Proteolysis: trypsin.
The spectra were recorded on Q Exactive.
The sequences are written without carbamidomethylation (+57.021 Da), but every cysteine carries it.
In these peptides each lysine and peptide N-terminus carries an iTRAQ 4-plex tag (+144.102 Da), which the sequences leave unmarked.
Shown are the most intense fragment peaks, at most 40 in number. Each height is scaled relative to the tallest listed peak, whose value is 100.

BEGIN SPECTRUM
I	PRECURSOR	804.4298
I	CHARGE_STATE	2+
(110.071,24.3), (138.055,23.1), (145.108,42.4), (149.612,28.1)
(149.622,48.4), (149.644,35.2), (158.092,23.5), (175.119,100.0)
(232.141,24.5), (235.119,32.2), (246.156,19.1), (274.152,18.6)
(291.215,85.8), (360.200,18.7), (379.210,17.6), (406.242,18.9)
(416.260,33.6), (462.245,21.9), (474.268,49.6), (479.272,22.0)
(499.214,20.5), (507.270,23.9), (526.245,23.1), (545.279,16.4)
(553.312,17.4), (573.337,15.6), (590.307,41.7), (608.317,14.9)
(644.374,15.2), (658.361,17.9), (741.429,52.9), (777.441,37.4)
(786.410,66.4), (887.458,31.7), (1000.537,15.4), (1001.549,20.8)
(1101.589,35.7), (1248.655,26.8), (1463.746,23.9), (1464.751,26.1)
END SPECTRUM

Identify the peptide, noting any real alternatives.
1. SQFTITPGSEQIR 99%

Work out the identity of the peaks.
| m/z | ion |
|---|---|
| 175.12 | y(1) +R |
| 416.26 | y(3) +QI |
| 786.41 | y(7) |
| 887.46 | y(8) +T |
| 1000.54 | y(9) +I |
| 1101.59 | y(10) +T |
| 1248.66 | y(11) +F |
| 232.14 | b(1) +S |
| 360.20 | b(2) +Q |
| 507.27 | b(3) +F |
| 608.32 | b(4) +T |
| 158.09 | y(1)-NH3 |
| 590.31 | b(4)-H2O |
| 479.27 | a(3) |
| 499.21 | int(PGSEQ) |
| 145.11 | tag ion |

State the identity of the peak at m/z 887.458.
mz=887.458; ion=y(8); description=the last 8 residues (TPGSEQIR), charge 1+

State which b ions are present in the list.
b1, b2, b3 and b4.

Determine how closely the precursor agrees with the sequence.
The calculated value is m/z 804.4291, and the resulting error is +0.9 ppm.